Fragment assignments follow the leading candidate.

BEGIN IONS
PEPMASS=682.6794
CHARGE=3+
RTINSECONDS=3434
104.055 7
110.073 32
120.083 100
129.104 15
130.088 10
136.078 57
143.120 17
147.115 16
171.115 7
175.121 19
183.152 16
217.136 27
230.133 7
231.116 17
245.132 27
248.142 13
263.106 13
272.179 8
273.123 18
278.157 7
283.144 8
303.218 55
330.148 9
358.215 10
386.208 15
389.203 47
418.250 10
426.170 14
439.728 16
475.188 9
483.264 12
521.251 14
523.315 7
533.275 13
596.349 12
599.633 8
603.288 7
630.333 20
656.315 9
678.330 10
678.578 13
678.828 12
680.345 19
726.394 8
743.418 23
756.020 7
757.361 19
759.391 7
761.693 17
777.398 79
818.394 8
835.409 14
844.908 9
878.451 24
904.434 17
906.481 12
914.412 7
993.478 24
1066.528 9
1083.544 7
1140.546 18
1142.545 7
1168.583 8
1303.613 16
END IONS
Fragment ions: 175.121 [y1 +R]; 303.218 [y2 +K]; 418.250 [y3 +D]; 533.275 [y4 +D]; 680.345 [y5 +F]; 777.398 [y6 +P]; 389.203 [y6²⁺]; 878.451 [y7 +T]; 439.728 [y7²⁺]; 993.478 [y8 +D]; 1140.546 [y9 +F]; 1303.613 [y10 +Y]; 844.908 [y14²⁺]; 245.132 [b2 +FP]; 358.215 [b3 +I]; 630.333 [b6 +SNA]; 743.418 [b7 +I]; 906.481 [b8 +Y]; 1168.583 [b10 +FD]; 759.391 [y6-H2O]; 726.394 [b7-NH3]; 217.136 [a2]; 263.106 [internal FD]; 273.123 [internal SNA]; 386.208 [internal ISNA]; 426.170 [internal YFD]; 475.188 [internal PFDD]; 483.264 [internal PISNA]; 596.349 [internal PISNAI]; 603.288 [internal PFDDK]; 120.083 [immonium F]; 136.078 [immonium Y]
Shortlist:
1) FPISNAIYFDTPFDDKR (near certain, 99%)
Mods: none; Elemental formula: C96H136N22O28; Intensity explained: 67%; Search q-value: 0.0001; Source protein: Alpha-glycerophosphate oxidase (RAK27_15370, A0AAW9JXK7); Neutral mass: 2045.016 Da; Residues the ladder does not order: F1-P2, S4-A6

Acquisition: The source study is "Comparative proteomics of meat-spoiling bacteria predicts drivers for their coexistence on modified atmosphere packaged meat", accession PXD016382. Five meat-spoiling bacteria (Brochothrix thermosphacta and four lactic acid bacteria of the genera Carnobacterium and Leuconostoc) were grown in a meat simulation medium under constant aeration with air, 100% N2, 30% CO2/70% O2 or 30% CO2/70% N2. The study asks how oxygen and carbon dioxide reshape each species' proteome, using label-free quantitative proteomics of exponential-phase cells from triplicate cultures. Proteins were proteolysed with trypsin. Instrument: Q Exactive HF-X, HCD.